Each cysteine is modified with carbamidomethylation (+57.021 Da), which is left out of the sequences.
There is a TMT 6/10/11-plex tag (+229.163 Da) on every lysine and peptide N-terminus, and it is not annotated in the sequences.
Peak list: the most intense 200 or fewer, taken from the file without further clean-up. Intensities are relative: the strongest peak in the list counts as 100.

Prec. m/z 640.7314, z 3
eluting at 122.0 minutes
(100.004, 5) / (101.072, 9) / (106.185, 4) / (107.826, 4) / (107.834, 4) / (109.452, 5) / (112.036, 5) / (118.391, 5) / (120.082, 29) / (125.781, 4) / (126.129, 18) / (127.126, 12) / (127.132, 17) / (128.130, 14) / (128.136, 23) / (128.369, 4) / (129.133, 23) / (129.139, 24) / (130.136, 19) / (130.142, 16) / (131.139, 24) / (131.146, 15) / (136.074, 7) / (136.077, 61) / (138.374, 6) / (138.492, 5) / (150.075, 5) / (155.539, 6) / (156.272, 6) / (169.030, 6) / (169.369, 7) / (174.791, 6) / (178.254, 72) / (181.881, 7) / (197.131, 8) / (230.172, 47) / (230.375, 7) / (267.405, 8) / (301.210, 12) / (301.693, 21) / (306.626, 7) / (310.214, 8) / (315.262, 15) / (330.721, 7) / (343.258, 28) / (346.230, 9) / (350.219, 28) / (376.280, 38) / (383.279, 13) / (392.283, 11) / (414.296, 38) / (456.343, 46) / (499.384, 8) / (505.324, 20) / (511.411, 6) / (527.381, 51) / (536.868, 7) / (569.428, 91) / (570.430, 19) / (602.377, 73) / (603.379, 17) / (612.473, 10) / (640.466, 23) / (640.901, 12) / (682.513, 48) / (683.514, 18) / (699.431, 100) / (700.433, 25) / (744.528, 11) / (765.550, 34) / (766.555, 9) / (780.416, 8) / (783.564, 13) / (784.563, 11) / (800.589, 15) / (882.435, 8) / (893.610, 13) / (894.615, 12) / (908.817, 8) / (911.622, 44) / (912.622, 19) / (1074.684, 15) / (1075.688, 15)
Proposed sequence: ILLLTQYFPPEK
Chance of being right: 0.99
Mods: only the fixed ones | Theoretical neutral mass: 1919.1538 Da | Precursor error: +9.7 ppm | Bond coverage: 11 of 11 | Source protein: Glycosyl transferase group 1 (Dhaf_4499, B8FWK2) | Location: 3-14 | Observed mass: 1919.172 Da | Order not fixed by the main ion series: none
Peak assignments:
mz,ion
376.280,y1
505.324,y2
602.377,y3
301.693,y3(2+)
699.431,y4
350.219,y4(2+)
343.258,b1
456.343,b2
569.428,b3
682.513,b4
783.564,b5
911.622,b6
1074.684,b7
765.550,b5-H2O
893.610,b6-H2O
315.262,a1
101.072,immonium Q
120.082,immonium F
136.077,immonium Y
230.172,whole tag
126.129,reporter
127.126,reporter
127.132,reporter
128.130,reporter
128.136,reporter
129.133,reporter
129.139,reporter
130.136,reporter
130.142,reporter
131.139,reporter
131.146,reporter
570.430,b3 iso1
603.379,y3 iso1
683.514,b4 iso1
700.433,y4 iso1
766.555,b5-H2O iso1
784.563,b5 iso1
894.615,b6-H2O iso1
912.622,b6 iso1
1075.688,b7 iso1

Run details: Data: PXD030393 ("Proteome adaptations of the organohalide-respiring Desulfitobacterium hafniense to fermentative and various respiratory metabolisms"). The sample was obtained from Desulfitobacterium hafniense DCB-2. Conditions of this sample: strain: DCB-2; material: cells; extract: OFF-Gel peptide fraction; fraction: 07. Protease used: trypsin. Acquired on Orbitrap Fusion Lumos with HCD.